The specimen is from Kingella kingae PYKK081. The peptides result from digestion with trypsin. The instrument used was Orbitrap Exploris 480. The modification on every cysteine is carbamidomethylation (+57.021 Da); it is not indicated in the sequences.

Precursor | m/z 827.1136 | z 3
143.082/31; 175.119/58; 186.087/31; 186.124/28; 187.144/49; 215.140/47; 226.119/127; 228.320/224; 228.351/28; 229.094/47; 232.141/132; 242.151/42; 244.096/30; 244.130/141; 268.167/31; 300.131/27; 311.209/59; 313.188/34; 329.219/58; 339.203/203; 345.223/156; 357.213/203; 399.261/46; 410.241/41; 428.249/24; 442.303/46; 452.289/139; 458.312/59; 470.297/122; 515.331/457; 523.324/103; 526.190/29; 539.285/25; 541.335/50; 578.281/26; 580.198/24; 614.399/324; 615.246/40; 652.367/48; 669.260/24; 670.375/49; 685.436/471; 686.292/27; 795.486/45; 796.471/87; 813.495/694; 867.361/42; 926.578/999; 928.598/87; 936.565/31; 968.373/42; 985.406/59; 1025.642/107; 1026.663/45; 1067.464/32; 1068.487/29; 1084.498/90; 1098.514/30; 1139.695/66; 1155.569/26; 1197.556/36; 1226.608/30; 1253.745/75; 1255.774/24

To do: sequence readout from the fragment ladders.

From precursor m/z 827.1136 and charge 3+, the neutral mass comes to 2478.319 Da.

y series from the C-terminal end, starting value H2O + H+ (19.018):
y1 175.119: +156.101 = R
y2 232.141: +57.022 = G
y3 345.223: +113.082 = L/I
y4 458.312: +113.089 = L/I
y5 515.331: +57.019 = G
y6 614.399: +99.068 = V
y7 685.436: +71.037 = A
y8 813.495: +128.059 = Q
y9 926.578: +113.083 = L/I
y10 1025.642: +99.064 = V
y11 1139.695: +114.053 = N
y12 1253.745: +114.050 = N
The last y ion falls 1225.58 short of MH+, which corresponds to unidentified residues

With a proton (1.007) as the starting point, the b ladder from the N-terminus reads:
b2 143.082: +142.075 = a gap consistent with A + A
b3 244.130: +101.048 = T
b4 357.213: +113.083 = L/I
b5 470.297: +113.084 = L/I
b6 541.335: +71.038 = A
b7 670.375: +129.040 = E
b? 1155.569: +485.194 = unidentified residues
b? 1226.608: +71.039 = A

That gives {142.075}TLLAE{485.194}ANNVLQAVGLLGR; these steps do not settle the rest. L = Leu or Ile.

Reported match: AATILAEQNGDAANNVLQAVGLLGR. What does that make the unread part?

142.075 Da is AA, whose residues add up to 142.074.
485.194 Da is QNGDA, whose residues add up to 485.187.
Total: 2478.319 Da calculated, 2478.319 Da from the precursor.

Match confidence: 0.99
Ion assignments: 175.119: y(1) +R, 232.141: y(2) +G, 345.223: y(3) +L, 458.312: y(4) +L, 515.331: y(5) +G, 614.399: y(6) +V, 685.436: y(7) +A, 813.495: y(8) +Q, 926.578: y(9) +L, 1025.642: y(10) +V, 1139.695: y(11) +N, 1253.745: y(12) +N, 143.082: b(2) +AA, 244.130: b(3) +T, 357.213: b(4) +I, 470.297: b(5) +L, 541.335: b(6) +A, 670.375: b(7) +E, 1155.569: b(12), 1226.608: b(13) +A, 796.471: y(8)-NH3, 226.119: b(3)-H2O, 339.203: b(4)-H2O, 452.289: b(5)-H2O, 523.324: b(6)-H2O, 652.367: b(7)-H2O, 329.219: a(4), 442.303: a(5), 186.087: internal AN, 187.144: internal TI-CO, 215.140: internal TI, 229.094: internal NN, 242.151: internal LQ, 300.131: internal QNG, 313.188: internal LQA, 399.261: internal ATIL